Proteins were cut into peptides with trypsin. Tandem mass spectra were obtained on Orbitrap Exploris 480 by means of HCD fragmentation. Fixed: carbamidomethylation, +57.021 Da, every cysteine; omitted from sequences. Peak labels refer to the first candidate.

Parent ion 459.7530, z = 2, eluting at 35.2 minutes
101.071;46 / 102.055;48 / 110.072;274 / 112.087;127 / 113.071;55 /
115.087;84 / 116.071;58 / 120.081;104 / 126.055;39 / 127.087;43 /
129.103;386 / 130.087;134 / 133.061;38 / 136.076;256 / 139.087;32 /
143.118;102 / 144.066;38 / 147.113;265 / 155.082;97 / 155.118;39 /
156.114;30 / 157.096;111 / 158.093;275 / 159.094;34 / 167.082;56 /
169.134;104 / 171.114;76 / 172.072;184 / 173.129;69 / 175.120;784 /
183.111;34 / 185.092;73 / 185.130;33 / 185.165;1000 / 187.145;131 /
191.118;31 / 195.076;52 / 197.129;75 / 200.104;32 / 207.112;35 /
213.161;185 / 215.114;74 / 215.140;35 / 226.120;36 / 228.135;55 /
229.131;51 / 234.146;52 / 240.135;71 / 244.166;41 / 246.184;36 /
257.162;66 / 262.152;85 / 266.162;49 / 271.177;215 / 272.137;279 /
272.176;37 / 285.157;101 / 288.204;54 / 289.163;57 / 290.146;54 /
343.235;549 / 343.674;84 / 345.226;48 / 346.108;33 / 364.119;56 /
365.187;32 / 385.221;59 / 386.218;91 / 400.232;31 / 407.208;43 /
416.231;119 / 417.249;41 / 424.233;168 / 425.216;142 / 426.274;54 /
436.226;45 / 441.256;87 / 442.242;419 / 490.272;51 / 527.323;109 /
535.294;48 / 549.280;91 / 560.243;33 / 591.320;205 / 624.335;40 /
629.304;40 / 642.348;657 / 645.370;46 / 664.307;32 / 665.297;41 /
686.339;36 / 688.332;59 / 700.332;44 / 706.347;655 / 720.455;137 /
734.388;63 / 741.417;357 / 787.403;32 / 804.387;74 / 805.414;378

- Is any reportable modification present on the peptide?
  Yes, the peptide carries oxidation on M5.

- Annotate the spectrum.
  147.11 -> y1, 246.18 -> y2, 343.24 -> y3, 490.27 -> y4, 591.32 -> y5, 706.35 -> y6, 805.41 -> y7, 213.16 -> b2, 129.10 -> y1-H2O, 130.09 -> y1-NH3, 426.27 -> y4-CH4SO, 527.32 -> y5-CH4SO, 642.35 -> y6-CH4SO, 688.33 -> y6-H2O, 741.42 -> y7-CH4SO, 787.40 -> y7-H2O, 185.17 -> a2, 346.11 -> int(DTM(ox)-H2O), 364.12 -> int(DTM(ox))

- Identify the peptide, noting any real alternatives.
  IVDTM(ox)PVK
Confidence: 99%
Lower-ranked matches: none close

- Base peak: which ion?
  Peak at m/z 185.165, assigned a2: the first 2 residues (IV), charge 1+, minus CO.

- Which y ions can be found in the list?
  y1, y2, y3, y4, y5, y6 and y7.

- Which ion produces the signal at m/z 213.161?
  m/z 213.161 = b2; the first 2 residues (IV), charge 1+.